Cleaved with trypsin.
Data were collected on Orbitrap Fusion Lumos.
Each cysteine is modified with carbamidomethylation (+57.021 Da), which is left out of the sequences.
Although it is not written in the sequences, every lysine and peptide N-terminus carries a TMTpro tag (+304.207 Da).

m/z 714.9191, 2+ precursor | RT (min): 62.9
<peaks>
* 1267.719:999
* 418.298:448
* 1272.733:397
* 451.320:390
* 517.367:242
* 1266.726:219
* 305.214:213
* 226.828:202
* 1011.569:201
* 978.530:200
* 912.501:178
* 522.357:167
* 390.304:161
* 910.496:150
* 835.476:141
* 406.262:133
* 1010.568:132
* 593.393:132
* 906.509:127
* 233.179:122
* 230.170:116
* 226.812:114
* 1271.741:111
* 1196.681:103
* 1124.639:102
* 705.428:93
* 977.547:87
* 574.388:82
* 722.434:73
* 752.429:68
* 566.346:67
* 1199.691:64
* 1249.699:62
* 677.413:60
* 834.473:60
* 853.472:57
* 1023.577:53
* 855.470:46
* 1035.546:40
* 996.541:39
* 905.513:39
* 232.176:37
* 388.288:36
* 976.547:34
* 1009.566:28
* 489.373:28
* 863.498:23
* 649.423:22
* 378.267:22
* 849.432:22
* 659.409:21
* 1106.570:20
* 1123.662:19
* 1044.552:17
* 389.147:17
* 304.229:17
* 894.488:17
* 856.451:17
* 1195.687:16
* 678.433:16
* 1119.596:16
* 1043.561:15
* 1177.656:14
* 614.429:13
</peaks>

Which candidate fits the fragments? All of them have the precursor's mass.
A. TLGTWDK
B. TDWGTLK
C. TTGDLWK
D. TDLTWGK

A, sequence TLGTWDK.

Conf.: 99%
Identified fragments: 451.32 -> y1, 305.21 -> cleaved tag, 978.53 -> b6, 910.50 -> y5, 406.26 -> b1, 752.43 -> y3, 566.35 -> y2, 677.41 -> b4, 853.47 -> y4, 1023.58 -> y6, 863.50 -> b5, 649.42 -> a4, 378.27 -> a1, 659.41 -> b4-H2O
Another precursor seems to contribute: LVGMEAAK [z=2] - 517.37 -> b2, 522.36 -> y2, 574.39 -> b3, 593.39 -> y3, 705.43 -> b4, 722.43 -> y4, 834.47 -> b5, 905.51 -> b6, 976.55 -> b7, 1009.57 -> y7